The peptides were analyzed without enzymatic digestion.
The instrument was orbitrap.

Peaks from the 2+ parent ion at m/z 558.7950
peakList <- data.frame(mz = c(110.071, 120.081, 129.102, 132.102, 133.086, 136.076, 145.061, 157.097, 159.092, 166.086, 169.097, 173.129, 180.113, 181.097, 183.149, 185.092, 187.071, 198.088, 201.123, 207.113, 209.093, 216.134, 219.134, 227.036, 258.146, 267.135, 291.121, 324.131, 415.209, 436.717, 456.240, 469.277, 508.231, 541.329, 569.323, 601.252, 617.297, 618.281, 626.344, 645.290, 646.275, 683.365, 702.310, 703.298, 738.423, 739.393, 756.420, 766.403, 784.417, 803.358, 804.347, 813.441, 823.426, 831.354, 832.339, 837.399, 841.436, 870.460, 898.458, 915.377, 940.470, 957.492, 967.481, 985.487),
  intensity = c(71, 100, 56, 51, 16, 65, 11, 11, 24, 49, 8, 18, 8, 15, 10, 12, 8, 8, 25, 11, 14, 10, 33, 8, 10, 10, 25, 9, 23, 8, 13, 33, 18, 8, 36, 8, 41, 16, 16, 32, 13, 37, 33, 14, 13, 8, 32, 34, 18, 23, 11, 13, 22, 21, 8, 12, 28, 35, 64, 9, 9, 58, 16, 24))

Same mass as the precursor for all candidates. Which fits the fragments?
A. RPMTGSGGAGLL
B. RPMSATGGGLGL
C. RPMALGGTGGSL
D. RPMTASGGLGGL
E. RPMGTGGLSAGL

Final answer: C, RPMALGGTGGSL. b and y ions matched to peaks: 2 for A, 2 for B, 10 for C, 2 for D and 2 for E.

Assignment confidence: almost certain
Labelled peaks: {"898.458": "b10", "957.492": "a11", "132.102": "y1", "683.365": "b7", "569.323": "b5", "870.460": "a10", "766.403": "b8-H2O", "219.134": "y2", "756.420": "a8", "841.436": "b9", "201.123": "y2-H2O", "985.487": "b11", "823.426": "b9-H2O", "784.417": "b8", "626.344": "b6", "967.481": "b11-H2O", "456.240": "b4", "813.441": "a9", "258.146": "y3-H2O", "541.329": "a5"}